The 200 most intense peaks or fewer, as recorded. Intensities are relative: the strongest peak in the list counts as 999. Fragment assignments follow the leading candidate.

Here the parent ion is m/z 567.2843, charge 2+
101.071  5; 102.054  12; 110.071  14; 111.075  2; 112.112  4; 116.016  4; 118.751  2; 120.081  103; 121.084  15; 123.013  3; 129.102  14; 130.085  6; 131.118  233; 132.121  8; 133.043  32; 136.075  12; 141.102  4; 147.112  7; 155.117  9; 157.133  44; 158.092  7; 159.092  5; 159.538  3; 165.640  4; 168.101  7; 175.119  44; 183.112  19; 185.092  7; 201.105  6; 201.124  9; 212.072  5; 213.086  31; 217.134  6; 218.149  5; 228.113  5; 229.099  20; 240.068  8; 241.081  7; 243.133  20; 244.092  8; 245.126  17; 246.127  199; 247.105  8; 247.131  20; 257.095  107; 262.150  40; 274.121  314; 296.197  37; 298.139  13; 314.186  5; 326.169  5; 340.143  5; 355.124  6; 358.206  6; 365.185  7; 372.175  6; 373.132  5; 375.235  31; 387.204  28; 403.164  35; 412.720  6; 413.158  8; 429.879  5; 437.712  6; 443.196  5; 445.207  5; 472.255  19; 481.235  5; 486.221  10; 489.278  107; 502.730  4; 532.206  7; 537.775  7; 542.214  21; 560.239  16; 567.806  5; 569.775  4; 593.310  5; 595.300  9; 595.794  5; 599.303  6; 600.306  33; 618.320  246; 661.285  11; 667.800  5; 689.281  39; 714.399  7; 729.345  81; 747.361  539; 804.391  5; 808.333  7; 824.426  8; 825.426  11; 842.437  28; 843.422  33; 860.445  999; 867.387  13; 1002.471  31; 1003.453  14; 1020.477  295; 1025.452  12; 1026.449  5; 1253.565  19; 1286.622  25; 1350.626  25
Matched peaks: 175.119 -> y1+; 262.150 -> y2+; 375.235 -> y3+; 489.278 -> y4+; 618.320 -> y5+; 747.361 -> y6+; 860.445 -> y7+; 1020.477 -> y8+; 274.121 -> b2+; 387.204 -> b3+; 158.092 -> y1-NH3+; 245.126 -> y2-NH3+; 358.206 -> y3-NH3+; 472.255 -> y4-NH3+; 600.306 -> y5-H2O+; 729.345 -> y6-H2O+; 842.437 -> y7-H2O+; 843.422 -> y7-NH3+; 1002.471 -> y8-H2O+; 1003.453 -> y8-NH3+; 246.127 -> a2+; 183.112 -> int LS-H2O; 201.124 -> int LS; 243.133 -> int LE; 244.092 -> int EN; 355.124 -> int EEN-H2O; 372.175 -> int LEE; 373.132 -> int EEN; 403.164 -> int C[Carbamidomethyl]LE; 486.221 -> int LEEN; 532.206 -> int C[Carbamidomethyl]LEE; 102.054 -> immonium E; 133.043 -> immonium C(cam); 247.131 -> a2+ iso1
Peptide call: LC[Carbamidomethyl]LEENLSR 0.99
Modified residues: carbamidomethylation on C2
Elemental formula: C46H80N14O17S
Calculated monoisotopic mass: 1132.5547 Da
Error: -0.5 ppm
Bond coverage: 8 of 8
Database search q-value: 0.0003
Neutral mass: 1132.554 Da

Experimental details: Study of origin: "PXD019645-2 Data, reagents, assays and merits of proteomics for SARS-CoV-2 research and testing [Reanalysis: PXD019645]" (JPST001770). Digested with trypsin. The experiment used Orbitrap Fusion Lumos as its mass spectrometer.